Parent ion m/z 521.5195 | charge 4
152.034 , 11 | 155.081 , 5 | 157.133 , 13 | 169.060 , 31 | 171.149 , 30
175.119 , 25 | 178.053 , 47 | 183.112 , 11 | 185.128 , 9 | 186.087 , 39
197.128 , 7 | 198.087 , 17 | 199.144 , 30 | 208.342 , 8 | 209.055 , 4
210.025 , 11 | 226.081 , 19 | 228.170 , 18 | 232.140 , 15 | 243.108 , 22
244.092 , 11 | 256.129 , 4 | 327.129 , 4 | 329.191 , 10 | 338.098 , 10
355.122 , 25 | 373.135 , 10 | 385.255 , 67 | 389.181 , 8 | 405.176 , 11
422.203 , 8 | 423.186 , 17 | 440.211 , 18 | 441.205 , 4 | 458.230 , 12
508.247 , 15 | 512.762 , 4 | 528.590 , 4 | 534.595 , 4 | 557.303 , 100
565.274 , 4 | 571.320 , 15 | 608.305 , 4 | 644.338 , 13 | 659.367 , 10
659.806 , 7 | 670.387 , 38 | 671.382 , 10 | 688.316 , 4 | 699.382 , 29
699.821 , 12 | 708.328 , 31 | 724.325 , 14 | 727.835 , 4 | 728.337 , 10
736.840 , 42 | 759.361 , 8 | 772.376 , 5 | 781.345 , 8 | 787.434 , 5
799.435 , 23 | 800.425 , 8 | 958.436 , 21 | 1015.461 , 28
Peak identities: b2-NH3 169.060, y1 175.119, b2 186.087, y2 232.140, PGT internal 256.129, y4 508.247, y11(2+) 659.806, y12(2+) 688.316, y6 724.325, y13-H2O(2+) 727.835, y13(2+) 736.840, y8 1015.461
Matches: {"GQVVVKPGTTTPH[Carbamidomethyl]TDFEGR": "toss-up, 45%", "GQVVVKPGTTTPHTD[Carbamidomethyl]FEGR": "long shot, 10%", "GQVVVKPGTTTPHTDFE[Carbamidomethyl]GR": "long shot, 10%"}

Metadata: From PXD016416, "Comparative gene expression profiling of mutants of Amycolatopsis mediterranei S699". The sample was obtained from Amycolatopsis mediterranei S699. Conditions of this sample: material: cells. The enzyme used for digestion was trypsin. Instrument of acquisition: Q Exactive.